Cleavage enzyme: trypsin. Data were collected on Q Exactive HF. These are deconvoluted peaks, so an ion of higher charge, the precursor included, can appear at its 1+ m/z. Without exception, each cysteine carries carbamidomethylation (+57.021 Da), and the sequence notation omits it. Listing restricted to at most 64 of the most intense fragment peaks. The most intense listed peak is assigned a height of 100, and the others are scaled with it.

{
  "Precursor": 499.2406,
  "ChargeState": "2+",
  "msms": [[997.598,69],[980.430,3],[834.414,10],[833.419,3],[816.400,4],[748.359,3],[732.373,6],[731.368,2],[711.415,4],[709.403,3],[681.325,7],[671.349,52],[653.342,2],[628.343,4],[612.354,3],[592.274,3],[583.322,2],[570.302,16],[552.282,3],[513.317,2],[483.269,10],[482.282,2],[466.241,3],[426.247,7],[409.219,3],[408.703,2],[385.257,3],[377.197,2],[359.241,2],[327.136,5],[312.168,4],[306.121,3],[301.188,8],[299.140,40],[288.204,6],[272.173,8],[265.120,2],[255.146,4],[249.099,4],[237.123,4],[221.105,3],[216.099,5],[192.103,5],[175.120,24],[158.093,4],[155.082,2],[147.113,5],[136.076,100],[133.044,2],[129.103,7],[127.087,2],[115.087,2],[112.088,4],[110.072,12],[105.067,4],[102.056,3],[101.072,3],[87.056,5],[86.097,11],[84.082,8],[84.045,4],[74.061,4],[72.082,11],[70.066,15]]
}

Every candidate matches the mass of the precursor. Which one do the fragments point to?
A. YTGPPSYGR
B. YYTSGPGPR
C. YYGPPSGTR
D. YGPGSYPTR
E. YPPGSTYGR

B, which is YYTSGPGPR. b and y ions matched in the spectrum: 3 for A, 8 for B, 4 for C, 2 for D and 2 for E.

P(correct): 99%
Annotation: immonium P 70.066; immonium T 74.061; immonium R-NH3 112.088; GP-CO internal 127.087; immonium Y 136.076; GP internal 155.082; y1-NH3+ 158.093; y1+ 175.120; YT-CO internal 237.123; y2-NH3+ 255.146; YT internal 265.120; y2+ 272.173; a2+ 299.140; y3-NH3+ 312.168; b2+ 327.136; y8-H2O++ 408.703; y4-NH3+ 409.219; y4+ 426.247; y5-NH3+ 466.241; y5+ 483.269; y6+ 570.302; y7-H2O+ 653.342; y7+ 671.349; y8-H2O+ 816.400; y8+ 834.414